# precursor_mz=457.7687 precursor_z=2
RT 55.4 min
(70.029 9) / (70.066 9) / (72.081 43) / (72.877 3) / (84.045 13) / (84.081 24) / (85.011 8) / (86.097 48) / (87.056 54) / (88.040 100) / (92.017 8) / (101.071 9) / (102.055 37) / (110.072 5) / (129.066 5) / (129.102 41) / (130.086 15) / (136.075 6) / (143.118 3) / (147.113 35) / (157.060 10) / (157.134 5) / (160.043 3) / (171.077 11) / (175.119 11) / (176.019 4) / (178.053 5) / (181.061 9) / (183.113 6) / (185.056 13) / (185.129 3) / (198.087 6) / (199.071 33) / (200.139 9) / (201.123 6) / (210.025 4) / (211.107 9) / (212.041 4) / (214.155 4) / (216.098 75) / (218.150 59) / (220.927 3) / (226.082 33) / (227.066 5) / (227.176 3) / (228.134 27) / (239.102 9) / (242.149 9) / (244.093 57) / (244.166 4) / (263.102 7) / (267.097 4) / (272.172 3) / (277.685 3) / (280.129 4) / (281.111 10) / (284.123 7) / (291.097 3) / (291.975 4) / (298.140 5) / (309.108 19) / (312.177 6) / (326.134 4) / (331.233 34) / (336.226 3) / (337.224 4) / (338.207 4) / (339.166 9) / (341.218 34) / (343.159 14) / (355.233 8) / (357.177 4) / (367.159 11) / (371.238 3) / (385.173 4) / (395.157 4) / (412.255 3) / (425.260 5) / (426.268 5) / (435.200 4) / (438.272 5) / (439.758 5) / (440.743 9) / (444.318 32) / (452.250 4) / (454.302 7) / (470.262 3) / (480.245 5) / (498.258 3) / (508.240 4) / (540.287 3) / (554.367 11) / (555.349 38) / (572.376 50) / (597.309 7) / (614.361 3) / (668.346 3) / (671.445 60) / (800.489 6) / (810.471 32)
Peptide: NEVQLIAK (confidence 0.99)
Elemental formula: C40H71N11O13
Monoisotopic mass: 913.5233 Da
Mass error: -0.5 ppm
Backbone bonds with an ion: 7 of 7
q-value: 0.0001
Precursor neutral mass: 913.523 Da
Stretches of unproven order: none
Marked peaks: {"72.081": "immonium V", "84.045": "immonium E-H2O", "84.081": "immonium K-NH3", "86.097": "immonium L/I", "87.056": "a(1)", "101.071": "immonium Q", "102.055": "immonium E", "129.102": "y(1)-H2O", "130.086": "y(1)-NH3", "147.113": "y(1)", "157.134": "internal-IA-CO", "185.129": "internal-IA", "200.139": "y(2)-H2O", "201.123": "y(2)-NH3", "214.155": "internal-QL-CO", "216.098": "a(2)", "218.150": "y(2)", "226.082": "b(2)-H2O", "227.066": "b(2)-NH3", "227.176": "internal-LI", "228.134": "internal-VQ", "242.149": "internal-QL", "244.093": "b(2)", "326.134": "b(3)-NH3", "331.233": "y(3)", "336.226": "y(6)^2+", "339.166": "internal-EVQ-H2O", "341.218": "internal-VQL", "343.159": "b(3)", "355.233": "internal-QLI", "357.177": "internal-EVQ", "426.268": "internal-QLIA", "444.318": "y(4)", "454.302": "internal-VQLI", "470.262": "internal-EVQL", "555.349": "y(5)-NH3", "572.376": "y(5)", "671.445": "y(6)", "800.489": "y(7)"}
Looks chimeric with: DSKLEEAGDLHR [z=3] - y(1) 175.119, y(2) 312.177, y(3) 425.260, y(4) 540.287, y(5) 597.309, y(6) 668.346

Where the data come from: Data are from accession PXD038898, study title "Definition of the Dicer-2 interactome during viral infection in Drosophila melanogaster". The specimen is from Drosophila melanogaster. Sample details: material: whole adult flies; extract: anti-GFP immunoprecipitate. Enzymatic digestion was performed using trypsin. Mass spectrometer used: Q Exactive.